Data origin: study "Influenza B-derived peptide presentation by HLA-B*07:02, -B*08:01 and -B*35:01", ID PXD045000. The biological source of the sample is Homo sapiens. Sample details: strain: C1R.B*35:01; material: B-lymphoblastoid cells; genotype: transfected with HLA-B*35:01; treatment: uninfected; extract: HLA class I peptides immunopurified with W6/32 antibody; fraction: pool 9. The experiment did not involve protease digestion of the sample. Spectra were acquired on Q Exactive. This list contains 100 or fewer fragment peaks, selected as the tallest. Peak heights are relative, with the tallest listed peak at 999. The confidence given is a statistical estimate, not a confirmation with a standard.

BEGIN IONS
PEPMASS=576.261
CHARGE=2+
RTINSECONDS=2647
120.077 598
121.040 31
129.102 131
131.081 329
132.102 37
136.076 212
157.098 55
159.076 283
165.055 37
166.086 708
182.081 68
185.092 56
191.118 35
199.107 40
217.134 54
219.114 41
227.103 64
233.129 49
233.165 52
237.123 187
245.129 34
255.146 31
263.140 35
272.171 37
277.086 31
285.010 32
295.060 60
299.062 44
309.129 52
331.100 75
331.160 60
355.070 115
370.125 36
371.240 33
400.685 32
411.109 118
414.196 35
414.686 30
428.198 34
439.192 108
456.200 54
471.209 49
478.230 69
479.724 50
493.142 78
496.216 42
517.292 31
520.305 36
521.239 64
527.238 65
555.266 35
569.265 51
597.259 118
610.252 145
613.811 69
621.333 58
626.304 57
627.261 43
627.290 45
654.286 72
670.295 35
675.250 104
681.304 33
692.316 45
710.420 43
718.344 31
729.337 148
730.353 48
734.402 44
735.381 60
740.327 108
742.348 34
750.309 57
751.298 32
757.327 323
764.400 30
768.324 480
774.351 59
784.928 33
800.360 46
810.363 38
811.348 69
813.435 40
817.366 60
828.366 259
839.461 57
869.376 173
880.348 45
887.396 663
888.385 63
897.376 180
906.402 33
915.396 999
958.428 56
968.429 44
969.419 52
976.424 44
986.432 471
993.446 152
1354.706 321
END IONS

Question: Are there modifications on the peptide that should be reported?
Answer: Nope.

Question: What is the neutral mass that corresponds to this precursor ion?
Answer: 1150.507 Da = 2 × (m/z − 1.00728).

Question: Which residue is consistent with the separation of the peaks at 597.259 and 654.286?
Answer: Here the gap is 57.027, a match for glycine (G) with its residue mass of 57.021.

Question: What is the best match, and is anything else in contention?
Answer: SASDVHGNFAF
Probability: 0.99

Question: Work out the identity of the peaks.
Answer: 166.086 [y1] | 237.123 [y2] | 692.316 [y6] | 906.402 [y8] | 993.446 [y9] | 159.076 [b2] | 597.259 [b6] | 654.286 [b7] | 768.324 [b8] | 915.396 [b9] | 986.432 [b10] | 219.114 [y2-H2O] | 774.351 [y7-NH3] | 976.424 [y9-NH3] | 750.309 [b8-H2O] | 751.298 [b8-NH3] | 897.376 [b9-H2O] | 968.429 [b10-H2O] | 969.419 [b10-NH3] | 131.081 [a2] | 569.265 [a6] | 740.327 [a8] | 887.396 [a9] | 309.129 [int(HGN)] | 439.192 [int(SDVH)] | 456.200 [int(HGNF)]

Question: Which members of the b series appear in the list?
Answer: b2, b6, b7, b8, b9 and b10.

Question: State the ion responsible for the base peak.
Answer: Ion: b9. m/z: 915.396. Corresponds to the first 9 residues (SASDVHGNF), charge 1+.